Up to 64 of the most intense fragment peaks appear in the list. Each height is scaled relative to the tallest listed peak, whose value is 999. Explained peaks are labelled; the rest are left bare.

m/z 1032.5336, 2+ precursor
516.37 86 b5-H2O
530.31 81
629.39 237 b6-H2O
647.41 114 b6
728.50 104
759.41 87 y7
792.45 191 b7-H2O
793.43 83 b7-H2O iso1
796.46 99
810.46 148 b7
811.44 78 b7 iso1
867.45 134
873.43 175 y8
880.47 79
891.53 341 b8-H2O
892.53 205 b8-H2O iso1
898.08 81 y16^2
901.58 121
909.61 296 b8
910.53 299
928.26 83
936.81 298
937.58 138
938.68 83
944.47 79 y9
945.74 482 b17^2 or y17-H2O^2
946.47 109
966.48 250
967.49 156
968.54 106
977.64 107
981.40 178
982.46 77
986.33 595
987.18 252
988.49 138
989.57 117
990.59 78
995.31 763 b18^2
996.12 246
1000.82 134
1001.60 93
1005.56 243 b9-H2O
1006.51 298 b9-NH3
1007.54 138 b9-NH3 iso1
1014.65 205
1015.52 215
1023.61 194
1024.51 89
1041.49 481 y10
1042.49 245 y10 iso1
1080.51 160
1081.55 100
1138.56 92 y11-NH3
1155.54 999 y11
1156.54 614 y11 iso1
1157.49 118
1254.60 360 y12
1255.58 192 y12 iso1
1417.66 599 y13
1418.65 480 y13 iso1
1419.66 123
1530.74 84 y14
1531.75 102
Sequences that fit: {"VGLYTIYVNPANTHQFAVG": "secure, 99%"}
PTMs: none; Chemical formula: C96H142N24O27; Monoisotopic mass: 2063.0476 Da; Error: +2.4 ppm; Bond coverage: 10 of 18; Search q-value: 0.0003; Precursor neutral mass: 2063.053 Da; Termini: one end was not made by the enzyme

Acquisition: Synthetic tryptic peptide pools, 1 h LC gradient, Orbitrap Fusion Lumos, DDA with HCD, ion trap CID, ETD fragmentation methods. Experimental condition: run type: standard; material: synthetic tryptic peptide pool. Fragmentation mode: CID. Fragment masses are of low resolution, good to about 0.5 m/z. Sample: chemically synthesised peptides.